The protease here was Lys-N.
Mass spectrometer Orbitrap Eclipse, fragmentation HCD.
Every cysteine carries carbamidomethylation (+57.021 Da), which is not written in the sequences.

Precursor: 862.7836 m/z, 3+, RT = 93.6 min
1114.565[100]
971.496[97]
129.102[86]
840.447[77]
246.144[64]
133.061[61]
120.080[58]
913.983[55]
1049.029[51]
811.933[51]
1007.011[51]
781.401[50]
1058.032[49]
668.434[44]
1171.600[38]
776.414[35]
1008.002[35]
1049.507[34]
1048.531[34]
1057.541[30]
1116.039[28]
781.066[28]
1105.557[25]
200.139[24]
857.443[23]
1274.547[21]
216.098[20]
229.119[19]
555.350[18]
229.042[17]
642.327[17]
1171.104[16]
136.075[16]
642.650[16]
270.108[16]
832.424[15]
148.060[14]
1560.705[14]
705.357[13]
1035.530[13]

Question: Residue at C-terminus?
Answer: Asparagine (N)

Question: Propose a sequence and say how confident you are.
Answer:
1) KALEIIPRQLCDNAGFDATNILN (prob. 99%)

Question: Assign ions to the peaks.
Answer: 133.061 y1+; 246.144 y2+; 200.139 b2+; 555.350 b5+; 668.434 b6+; 776.414 b13++; 811.933 b14++; 840.447 b15++; 913.983 b16++; 971.496 b17++; 1007.011 b18++; 1057.541 b19++; 1114.565 b20++; 1171.104 b21++; 229.119 y2-NH3+; 1008.002 y18-NH3++; 1048.531 b19-H2O++; 1049.029 b19-NH3++; 1105.557 b20-H2O++; 216.098 internal-TN; 120.080 imm. F; 1171.600 b21++ isotope

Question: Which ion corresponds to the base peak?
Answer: That's b20++ at m/z 1114.565, in other words the first 20 residues (KALEIIPRQLCDNAGFDATN), charge 2+.

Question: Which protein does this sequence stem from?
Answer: T-complex protein 1 subunit eta (CCT7, Q99832), residues 440 to 462.

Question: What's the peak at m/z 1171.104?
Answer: m/z 1171.104, ion b21++, the first 21 residues (KALEIIPRQLCDNAGFDATNI), charge 2+.

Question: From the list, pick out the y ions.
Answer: y1 and y2.